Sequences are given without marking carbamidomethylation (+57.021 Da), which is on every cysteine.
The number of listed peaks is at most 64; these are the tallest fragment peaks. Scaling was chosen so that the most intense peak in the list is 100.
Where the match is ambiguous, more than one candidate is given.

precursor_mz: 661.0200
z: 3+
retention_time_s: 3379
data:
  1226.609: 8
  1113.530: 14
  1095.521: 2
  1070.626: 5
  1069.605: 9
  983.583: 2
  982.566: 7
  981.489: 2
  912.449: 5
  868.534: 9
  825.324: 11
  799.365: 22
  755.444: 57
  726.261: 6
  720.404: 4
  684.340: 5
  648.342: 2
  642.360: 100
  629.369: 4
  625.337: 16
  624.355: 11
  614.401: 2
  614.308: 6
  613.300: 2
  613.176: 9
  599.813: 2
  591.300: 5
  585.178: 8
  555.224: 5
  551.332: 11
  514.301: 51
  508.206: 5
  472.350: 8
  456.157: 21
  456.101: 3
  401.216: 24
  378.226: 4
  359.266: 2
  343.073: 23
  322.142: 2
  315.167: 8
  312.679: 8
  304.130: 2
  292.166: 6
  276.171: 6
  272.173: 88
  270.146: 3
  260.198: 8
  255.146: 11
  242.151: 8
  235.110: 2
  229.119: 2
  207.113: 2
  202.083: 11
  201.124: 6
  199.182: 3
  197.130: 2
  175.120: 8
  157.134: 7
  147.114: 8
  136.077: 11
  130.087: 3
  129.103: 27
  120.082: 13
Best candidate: YKSSFADISNLLQIEPR (confidence 0.98)
Mods: none
Chemical formula: C89H141N23O28
Monoisotopic mass: 1980.0316 Da
Source protein: Mitochondrial import receptor subunit TOM34 (TOMM34, Q15785)
Position in protein: 277-293
Organism: Homo sapiens
Order not fixed by the main ion series: Y1-K2, S3-F5
Peak identities: imm. F at 120.082, imm. Y at 136.077, y1 at 175.120, int IS at 201.124, int SN at 202.083, int SF-CO at 207.113, int DI at 229.119, int SF at 235.110, int LQ at 242.151, y2-NH3 at 255.146, y2 at 272.173, b2 at 292.166, int SSF-H2O at 304.130, y5-H2O^2 at 312.679, int ISN at 315.167, int SSF at 322.142, y6^2 at 378.226, y3 at 401.216, y4 at 514.301, b5 at 613.300, y5-H2O at 624.355, y5-NH3 at 625.337, y5 at 642.360, b6 at 684.340, y6 at 755.444, b7 at 799.365, y7 at 868.534, b8 at 912.449, y8 at 982.566, y9 at 1069.605, b10-H2O at 1095.521, b10 at 1113.530, b11 at 1226.609

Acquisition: Taxonomy: Homo sapiens. Fragmentation = HCD.